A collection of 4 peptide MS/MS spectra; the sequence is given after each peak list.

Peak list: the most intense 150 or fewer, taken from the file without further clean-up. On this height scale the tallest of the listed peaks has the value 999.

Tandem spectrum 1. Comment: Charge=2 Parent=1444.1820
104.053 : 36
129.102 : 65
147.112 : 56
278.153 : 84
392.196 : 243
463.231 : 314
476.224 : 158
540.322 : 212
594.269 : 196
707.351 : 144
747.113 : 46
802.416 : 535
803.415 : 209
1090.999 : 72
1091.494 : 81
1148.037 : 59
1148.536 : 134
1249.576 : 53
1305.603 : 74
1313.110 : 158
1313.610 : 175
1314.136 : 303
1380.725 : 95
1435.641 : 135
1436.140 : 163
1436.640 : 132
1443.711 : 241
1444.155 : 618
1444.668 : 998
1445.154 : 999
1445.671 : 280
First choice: FDGRPTKPPPNSYSLYC(cam)AELMANMK
Confidence: probable, 90%
Chemical formula: C127H195N33O38S3 | Mass error: -0.3 ppm | Explained intensity: 43% | Measured neutral mass: 2886.349 Da
Fragment assignments: 147.112 -> y1 | 278.153 -> y2 | 392.196 -> y3 | 463.231 -> y4 | 594.269 -> y5 | 707.351 -> y6 | 1313.110 -> y23(2+) | 476.224 -> b4 | 802.416 -> b7 | 1090.999 -> b19(2+) | 1305.603 -> b23(2+) | 129.102 -> y1-H2O | 1435.641 -> precursor-NH3(2+) | 104.053 -> imm(M) | 803.415 -> b7+i | 1091.494 -> b19(2+)+i | 1313.610 -> y23(2+)+i | 1436.140 -> precursor-NH3(2+)+i | 1436.640 -> precursor-NH3(2+)+2i

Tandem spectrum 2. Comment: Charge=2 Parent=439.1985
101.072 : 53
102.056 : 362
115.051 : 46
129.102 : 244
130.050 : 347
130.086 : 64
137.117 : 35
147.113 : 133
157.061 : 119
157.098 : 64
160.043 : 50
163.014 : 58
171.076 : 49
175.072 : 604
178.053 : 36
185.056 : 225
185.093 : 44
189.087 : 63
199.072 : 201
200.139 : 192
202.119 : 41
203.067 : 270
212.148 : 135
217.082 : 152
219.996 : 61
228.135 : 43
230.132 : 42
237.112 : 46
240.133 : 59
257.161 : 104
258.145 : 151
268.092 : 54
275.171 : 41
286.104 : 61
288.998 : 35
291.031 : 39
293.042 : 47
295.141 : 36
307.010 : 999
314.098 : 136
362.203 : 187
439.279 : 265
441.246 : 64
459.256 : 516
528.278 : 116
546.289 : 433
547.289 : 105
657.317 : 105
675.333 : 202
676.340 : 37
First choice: DSESPSQK
Confidence: confident, 99%
Chemical formula: C34H56N10O17 | Mass error: -0.0 ppm | Explained intensity: 62% | Measured neutral mass: 876.382 Da
Fragment assignments: 147.113 -> y1 | 275.171 -> y2 | 362.203 -> y3 | 459.256 -> y4 | 230.132 -> y4(2+) | 546.289 -> y5 | 675.333 -> y6 | 203.067 -> b2 | 129.102 -> y1-H2O | 130.086 -> y1-NH3 | 257.161 -> y2-H2O | 258.145 -> y2-NH3 | 441.246 -> y4-H2O | 528.278 -> y5-H2O | 657.317 -> y6-H2O | 185.056 -> b2-H2O | 314.098 -> b3-H2O | 175.072 -> a2 | 157.098 -> internal SP-CO | 185.093 -> internal SP | 189.087 -> internal SE-CO | 199.072 -> internal SE-H2O | 217.082 -> internal SE | 101.072 -> imm(Q) | 102.056 -> imm(E) | 547.289 -> y5+i | 676.340 -> y6+i

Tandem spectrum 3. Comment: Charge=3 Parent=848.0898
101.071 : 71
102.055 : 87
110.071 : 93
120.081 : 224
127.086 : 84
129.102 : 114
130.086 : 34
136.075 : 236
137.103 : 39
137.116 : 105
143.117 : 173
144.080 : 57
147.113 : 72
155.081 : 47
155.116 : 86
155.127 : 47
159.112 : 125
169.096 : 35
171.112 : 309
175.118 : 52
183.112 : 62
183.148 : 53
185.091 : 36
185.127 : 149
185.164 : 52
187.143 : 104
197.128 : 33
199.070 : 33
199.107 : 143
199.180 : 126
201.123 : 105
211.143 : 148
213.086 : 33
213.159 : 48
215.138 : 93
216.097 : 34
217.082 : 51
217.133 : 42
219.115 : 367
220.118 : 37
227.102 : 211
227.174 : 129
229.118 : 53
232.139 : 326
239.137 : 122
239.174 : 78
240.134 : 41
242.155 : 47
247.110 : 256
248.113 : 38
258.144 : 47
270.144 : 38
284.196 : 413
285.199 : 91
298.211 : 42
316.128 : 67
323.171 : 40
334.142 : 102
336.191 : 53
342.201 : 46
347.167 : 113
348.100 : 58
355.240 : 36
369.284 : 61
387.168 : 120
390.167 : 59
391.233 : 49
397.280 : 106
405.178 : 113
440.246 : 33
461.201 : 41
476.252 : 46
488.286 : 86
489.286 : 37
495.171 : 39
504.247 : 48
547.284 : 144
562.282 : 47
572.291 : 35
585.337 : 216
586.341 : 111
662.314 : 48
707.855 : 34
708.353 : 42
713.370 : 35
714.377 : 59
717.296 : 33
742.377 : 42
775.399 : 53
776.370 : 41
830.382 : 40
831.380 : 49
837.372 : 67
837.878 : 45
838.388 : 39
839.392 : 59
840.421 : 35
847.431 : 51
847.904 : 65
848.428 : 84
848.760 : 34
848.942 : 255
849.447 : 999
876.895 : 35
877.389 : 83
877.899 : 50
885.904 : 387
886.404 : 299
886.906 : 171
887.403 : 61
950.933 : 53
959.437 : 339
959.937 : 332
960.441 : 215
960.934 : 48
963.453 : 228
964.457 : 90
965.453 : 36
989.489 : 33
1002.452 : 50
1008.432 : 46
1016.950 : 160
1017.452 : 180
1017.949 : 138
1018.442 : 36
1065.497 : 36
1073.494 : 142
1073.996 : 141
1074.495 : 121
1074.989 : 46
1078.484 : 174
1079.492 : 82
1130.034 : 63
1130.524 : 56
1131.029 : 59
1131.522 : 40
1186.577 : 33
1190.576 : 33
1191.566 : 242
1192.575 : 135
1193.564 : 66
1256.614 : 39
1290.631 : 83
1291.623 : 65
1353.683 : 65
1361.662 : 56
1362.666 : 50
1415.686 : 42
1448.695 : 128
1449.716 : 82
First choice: AVLLLDFPPARPNEEMLSSDDGR
Confidence: probable, 90%
Chemical formula: C110H176N30O37S | Mass error: -2.3 ppm | Explained intensity: 35% | Measured neutral mass: 2541.248 Da
Fragment assignments: 175.118 -> y1 | 232.139 -> y2 | 347.167 -> y3 | 837.372 -> y15(2+) | 885.904 -> y16(2+) | 959.437 -> y17(2+) | 1016.950 -> y18(2+) | 1073.494 -> y19(2+) | 1130.034 -> y20(2+) | 1186.577 -> y21(2+) | 171.112 -> b2 | 284.196 -> b3 | 397.280 -> b4 | 876.895 -> y16-H2O(2+) | 877.389 -> y16-NH3(2+) | 950.933 -> y17-NH3(2+) | 1008.432 -> y18-NH3(2+) | 143.117 -> a2 | 369.284 -> a4 | 342.201 -> internal LLD | 461.201 -> internal EMLS | 102.055 -> imm(E) | 120.081 -> imm(F) | 285.199 -> b3+i | 837.878 -> y15(2+)+i | 886.404 -> y16(2+)+i | 886.906 -> y16(2+)+2i | 887.403 -> y16(2+)+3i | 959.937 -> y17(2+)+i | 960.441 -> y17(2+)+2i | 1017.452 -> y18(2+)+i | 1017.949 -> y18(2+)+2i | 1018.442 -> y18(2+)+3i | 1073.996 -> y19(2+)+i | 1074.495 -> y19(2+)+2i | 1074.989 -> y19(2+)+3i

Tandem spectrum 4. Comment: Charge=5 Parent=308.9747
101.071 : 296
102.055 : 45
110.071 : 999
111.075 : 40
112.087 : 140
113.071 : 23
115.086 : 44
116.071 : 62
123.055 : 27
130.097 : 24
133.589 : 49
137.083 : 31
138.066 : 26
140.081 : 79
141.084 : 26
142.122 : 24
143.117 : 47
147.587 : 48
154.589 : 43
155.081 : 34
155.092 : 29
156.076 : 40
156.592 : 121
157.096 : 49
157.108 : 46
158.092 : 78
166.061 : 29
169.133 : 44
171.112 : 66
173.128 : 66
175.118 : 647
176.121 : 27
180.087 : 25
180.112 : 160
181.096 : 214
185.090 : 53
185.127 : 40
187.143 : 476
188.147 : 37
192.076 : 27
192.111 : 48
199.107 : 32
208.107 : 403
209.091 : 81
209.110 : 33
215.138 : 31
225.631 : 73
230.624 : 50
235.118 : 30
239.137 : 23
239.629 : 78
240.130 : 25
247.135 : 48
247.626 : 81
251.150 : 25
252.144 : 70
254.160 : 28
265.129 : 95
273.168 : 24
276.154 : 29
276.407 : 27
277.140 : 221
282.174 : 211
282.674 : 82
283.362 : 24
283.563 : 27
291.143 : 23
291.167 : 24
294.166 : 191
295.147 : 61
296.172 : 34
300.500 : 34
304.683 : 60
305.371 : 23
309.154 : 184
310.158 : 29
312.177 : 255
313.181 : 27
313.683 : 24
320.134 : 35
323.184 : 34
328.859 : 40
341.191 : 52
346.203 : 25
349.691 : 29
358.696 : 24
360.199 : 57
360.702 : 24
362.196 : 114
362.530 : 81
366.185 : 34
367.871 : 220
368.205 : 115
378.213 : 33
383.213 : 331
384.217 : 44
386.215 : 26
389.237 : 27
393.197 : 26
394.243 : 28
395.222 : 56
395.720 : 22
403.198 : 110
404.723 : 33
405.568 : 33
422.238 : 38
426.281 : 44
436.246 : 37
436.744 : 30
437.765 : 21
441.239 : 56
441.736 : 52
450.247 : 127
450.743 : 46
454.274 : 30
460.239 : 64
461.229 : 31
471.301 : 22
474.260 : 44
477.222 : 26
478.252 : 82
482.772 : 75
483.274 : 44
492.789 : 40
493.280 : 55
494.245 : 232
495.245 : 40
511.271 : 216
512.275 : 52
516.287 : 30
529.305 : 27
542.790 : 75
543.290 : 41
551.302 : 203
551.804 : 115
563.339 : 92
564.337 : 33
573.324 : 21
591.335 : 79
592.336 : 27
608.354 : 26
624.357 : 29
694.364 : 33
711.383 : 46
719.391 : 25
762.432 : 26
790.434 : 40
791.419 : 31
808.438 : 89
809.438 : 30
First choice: QPTLHRPSIQAHR
Confidence: confident, 99%
Chemical formula: C66H109N25O18 | Mass error: -0.7 ppm | Explained intensity: 63% | Measured neutral mass: 1539.837 Da
Fragment assignments: 175.118 -> y1 | 312.177 -> y2 | 156.592 -> y2(2+) | 383.213 -> y3 | 192.111 -> y3(2+) | 511.271 -> y4 | 624.357 -> y5 | 711.383 -> y6 | 808.438 -> y7 | 404.723 -> y7(2+) | 482.772 -> y8(2+) | 551.302 -> y9(2+) | 367.871 -> y9(3+) | 405.568 -> y10(3+) | 283.362 -> y12(5+) | 157.108 -> y1-H2O | 158.092 -> y1-NH3 | 294.166 -> y2-H2O | 295.147 -> y2-NH3 | 366.185 -> y3-NH3 | 494.245 -> y4-NH3 | 247.626 -> y4-NH3(2+) | 694.364 -> y6-NH3 | 790.434 -> y7-H2O | 791.419 -> y7-NH3 | 474.260 -> y8-NH3(2+) | 542.790 -> y9-NH3(2+) | 208.107 -> b2-H2O | 209.091 -> b2-NH3 | 422.238 -> b4-H2O | 358.696 -> b6-NH3(2+) | 450.247 -> b8-H2O(2+) | 101.071 -> a1 | 305.371 -> precursor-H2O(5+) | 157.096 -> internal PS-CO | 171.112 -> internal PT-CO | 181.096 -> internal PT-H2O | 185.090 -> internal PS | 187.143 -> internal TL-CO | 199.107 -> internal PT | 215.138 -> internal TL | 251.150 -> internal LH | 254.160 -> internal RP | 323.184 -> internal RPS-H2O | 341.191 -> internal RPS | 454.274 -> internal RPSI | 478.252 -> internal HRPS | 110.071 -> imm(H) | 112.087 -> imm(R-NH3) | 111.075 -> imm(H)+i | 176.121 -> y1+i | 188.147 -> internal TL-CO+i | 209.110 -> b2-H2O+i | 283.563 -> y12(5+)+i | 313.181 -> y2+i | 368.205 -> y9(3+)+i | 384.217 -> y3+i | 483.274 -> y8(2+)+i | 495.245 -> y4-NH3+i | 512.275 -> y4+i | 543.290 -> y9-NH3(2+)+i | 551.804 -> y9(2+)+i | 809.438 -> y7+i

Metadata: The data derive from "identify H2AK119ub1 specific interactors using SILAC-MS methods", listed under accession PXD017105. organism=Homo sapiens. Digest: trypsin. Run on Q Exactive, fragmented with HCD.